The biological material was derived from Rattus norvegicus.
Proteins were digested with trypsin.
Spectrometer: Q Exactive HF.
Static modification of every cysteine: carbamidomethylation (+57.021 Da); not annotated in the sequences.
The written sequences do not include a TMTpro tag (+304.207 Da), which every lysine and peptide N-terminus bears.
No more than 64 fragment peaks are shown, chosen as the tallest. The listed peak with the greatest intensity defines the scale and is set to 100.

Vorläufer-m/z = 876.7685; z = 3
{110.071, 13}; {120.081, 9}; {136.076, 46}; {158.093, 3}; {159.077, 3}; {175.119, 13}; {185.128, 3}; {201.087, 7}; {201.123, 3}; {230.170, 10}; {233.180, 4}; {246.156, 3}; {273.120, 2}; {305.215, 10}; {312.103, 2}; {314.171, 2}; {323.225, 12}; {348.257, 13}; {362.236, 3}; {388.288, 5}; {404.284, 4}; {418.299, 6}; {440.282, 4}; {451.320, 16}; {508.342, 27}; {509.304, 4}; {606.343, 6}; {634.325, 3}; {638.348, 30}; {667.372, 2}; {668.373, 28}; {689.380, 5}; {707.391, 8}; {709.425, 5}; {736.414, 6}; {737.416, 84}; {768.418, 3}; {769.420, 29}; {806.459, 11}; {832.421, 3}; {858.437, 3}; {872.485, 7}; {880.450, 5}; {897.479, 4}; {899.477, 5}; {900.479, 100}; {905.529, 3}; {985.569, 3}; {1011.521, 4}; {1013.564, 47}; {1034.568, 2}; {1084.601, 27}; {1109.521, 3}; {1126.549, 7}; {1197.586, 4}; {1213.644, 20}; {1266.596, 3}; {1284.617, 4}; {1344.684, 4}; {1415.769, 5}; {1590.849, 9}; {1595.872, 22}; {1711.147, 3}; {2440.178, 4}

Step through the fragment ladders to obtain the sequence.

The precursor is at m/z 876.7685, its charge is 3+, and its neutral mass is 2627.284 Da.

y series, C-terminal end first, starting from the mass of water plus a proton (19.018):
y1 451.320: +432.302 = K(+304.21)
y2 508.342: +57.022 = G
y3 668.373: +160.031 = C(+57.02)
y4 769.420: +101.047 = T
y5 897.479: +128.059 = Q
y6 1011.521: +114.042 = N
y7 1126.549: +115.028 = D
y8 1197.586: +71.037 = A
y9 1284.617: +87.031 = S
Subtract the last y ion from the whole peptide (MH+): 1343.67 = an open gap

Series: b; read from: N-terminus; start: a proton (1.007):
b1 362.236: +361.229 = G with the terminal +304.21
b2 509.304: +147.068 = F
b3 638.348: +129.044 = E
b4 737.416: +99.068 = V
b5 900.479: +163.063 = Y
b6 1013.564: +113.085 = L/I
b7 1084.601: +71.037 = A
b8 1213.644: +129.043 = E
b9 1344.684: +131.040 = M

The peptide matched here is GFEVYLAEMSADNQTCGK; its mass is calculated as 2627.286 Da. The mass differences alone cannot distinguish L from I.

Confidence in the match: 99%
Ions assigned: y1 +K (451.320), y2 +G (508.342), y3 +C (668.373), y4 +T (769.420), y5 +Q (897.479), y6 +N (1011.521), y7 +D (1126.549), y8 +A (1197.586), y9 +S (1284.617), b1 +G (362.236), b2 +F (509.304), b3 +E (638.348), b4 +V (737.416), b5 +Y (900.479), b6 +L (1013.564), b7 +A (1084.601), b8 +E (1213.644), b9 +M (1344.684), y5-NH3 (880.450), y7-NH3 (1109.521), y9-H2O (1266.596), a4 (709.425), a5 (872.485), a6 (985.569), internal SA (159.077), internal LA (185.128), internal AE (201.087), internal LAE (314.171), F immonium (120.081), Y immonium (136.076), tag ion (305.215)